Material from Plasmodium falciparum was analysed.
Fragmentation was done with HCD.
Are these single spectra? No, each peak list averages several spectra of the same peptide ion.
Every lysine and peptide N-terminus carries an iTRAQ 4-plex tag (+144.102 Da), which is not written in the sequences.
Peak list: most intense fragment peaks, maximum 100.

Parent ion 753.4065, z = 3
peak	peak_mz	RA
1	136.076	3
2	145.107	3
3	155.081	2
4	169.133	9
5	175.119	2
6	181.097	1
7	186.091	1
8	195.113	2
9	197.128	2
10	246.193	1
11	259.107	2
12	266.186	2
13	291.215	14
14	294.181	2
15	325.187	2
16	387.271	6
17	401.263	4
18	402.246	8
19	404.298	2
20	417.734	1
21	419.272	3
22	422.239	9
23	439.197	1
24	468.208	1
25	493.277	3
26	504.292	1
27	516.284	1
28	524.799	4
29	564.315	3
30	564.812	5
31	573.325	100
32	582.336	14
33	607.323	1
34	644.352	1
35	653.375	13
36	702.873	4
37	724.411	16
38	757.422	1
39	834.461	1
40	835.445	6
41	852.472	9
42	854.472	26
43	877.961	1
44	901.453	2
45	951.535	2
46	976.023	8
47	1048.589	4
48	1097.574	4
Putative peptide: YPVAGYRPLQDPPSADLVR
Certainty: confident
Competing matches: none
Modified residues: only the fixed ones
Elemental formula: C100[13C]3H160N27[15N]O29
Calculated monoisotopic mass: 2257.1977 Da
Bond coverage: 8 of 18
Annotated peaks: 136.076 immonium Y; 145.107 cleaved tag; 169.133 int. PV-CO; 175.119 y(1); 195.113 int. PP; 197.128 int. PV; 325.187 int. PVAG; 387.271 y(3); 468.208 int. PPSAD; 504.292 b(3); 516.284 b(8)-NH3++; 573.325 y(5); 644.352 int. PVAGYR; 702.873 b(11)++; 757.422 y(7); 854.472 y(8); 877.961 y(16)++; 976.023 y(18)++; 1097.574 y(10)